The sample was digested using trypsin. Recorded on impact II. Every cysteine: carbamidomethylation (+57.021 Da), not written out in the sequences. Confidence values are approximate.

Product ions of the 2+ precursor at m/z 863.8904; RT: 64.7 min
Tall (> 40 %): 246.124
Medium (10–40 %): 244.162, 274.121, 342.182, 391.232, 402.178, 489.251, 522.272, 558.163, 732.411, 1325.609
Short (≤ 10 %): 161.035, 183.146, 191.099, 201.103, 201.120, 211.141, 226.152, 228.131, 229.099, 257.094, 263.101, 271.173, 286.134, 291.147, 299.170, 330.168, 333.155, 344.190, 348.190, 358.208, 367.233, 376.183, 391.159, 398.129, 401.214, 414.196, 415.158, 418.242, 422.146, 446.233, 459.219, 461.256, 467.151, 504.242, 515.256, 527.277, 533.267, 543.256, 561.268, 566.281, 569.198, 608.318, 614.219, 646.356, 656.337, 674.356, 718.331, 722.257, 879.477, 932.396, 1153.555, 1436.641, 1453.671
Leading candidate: CIQGDNCFPIMFPK, probability 0.99
PTMs: only the fixed ones; Elemental formula: C76H115N19O21S3; Calculated mass: 1725.7677 Da; Backbone bonds with an ion: 8 of 13; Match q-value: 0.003; Measured neutral mass: 1725.766 Da; Residues whose order the peaks leave open: C1-I2, G4-D5, N6-C7, P9-I10, P13-K14
Peak assignments: {"y2": 244.162, "a2": 246.124, "b2": 274.121, "int. IQG": 299.170, "int. PIM": 342.182, "y3": 391.232, "b3": 402.178, "int. IQGD": 414.196, "int. QGDN": 415.158, "int. NCF": 422.146, "int. FPIM": 489.251, "y4": 522.272, "y12-H2O^2+": 718.331, "y6": 732.411, "y7": 879.477, "y9": 1153.555, "y11": 1325.609, "y12-NH3": 1436.641, "y12": 1453.671}